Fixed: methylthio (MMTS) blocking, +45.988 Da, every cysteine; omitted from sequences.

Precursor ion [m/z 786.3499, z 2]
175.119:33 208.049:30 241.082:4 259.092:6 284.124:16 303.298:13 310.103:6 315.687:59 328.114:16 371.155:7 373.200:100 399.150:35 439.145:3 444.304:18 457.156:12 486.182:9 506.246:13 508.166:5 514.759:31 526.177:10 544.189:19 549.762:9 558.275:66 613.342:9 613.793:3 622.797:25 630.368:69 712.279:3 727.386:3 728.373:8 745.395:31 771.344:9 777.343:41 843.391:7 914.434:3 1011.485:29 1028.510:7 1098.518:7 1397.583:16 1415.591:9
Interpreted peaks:
m/z 175.12: y1
m/z 241.08: int. EE-18
m/z 259.09: int. EE
m/z 284.12: int. PAD
m/z 310.10: b3-18
m/z 328.11: b3
m/z 371.16: int. SPAD
m/z 399.15: int. PADD
m/z 439.15: b4-18
m/z 444.30: y3
m/z 457.16: b4
m/z 506.25: y9-17^2+
m/z 514.76: y9^2+
m/z 526.18: b5-18
m/z 544.19: b5
m/z 549.76: y10-17^2+
m/z 558.28: y10^2+
m/z 613.34: y5-17
m/z 613.79: y11-18^2+
m/z 622.80: y11^2+
m/z 630.37: y5
m/z 712.28: b7
m/z 727.39: y6-18
m/z 728.37: y6-17
m/z 745.40: y6
m/z 777.34: parent-18^2+
m/z 843.39: y7-17
m/z 914.43: y8-17
m/z 1011.49: y9-17
m/z 1028.51: y9
m/z 1098.52: y10-17
m/z 1397.58: b13
Shortlist:
1. (pyro)-QSEESPADDGELRR (confidence 0.99)
Modifications: cyclisation to pyroglutamate on the N-terminus
Formula: C62H98N20O28
Calculated monoisotopic mass: 1570.6859 Da
Intensity explained: 71%
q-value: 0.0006

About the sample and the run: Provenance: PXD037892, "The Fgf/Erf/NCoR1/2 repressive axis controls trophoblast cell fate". This sample is of Mus musculus origin. Recorded for this sample: strain: TSGFP trophoblast stem cell line; material: trophoblast stem cells; genotype: Tbl1x-3xFlag overexpression; treatment: PD0325901; dose: 3 µM; extract: anti-FLAG co-immunoprecipitation of nuclear extract, on-bead digest; method: Q Exactive HF. enzyme=trypsin. Dissociation method: HCD.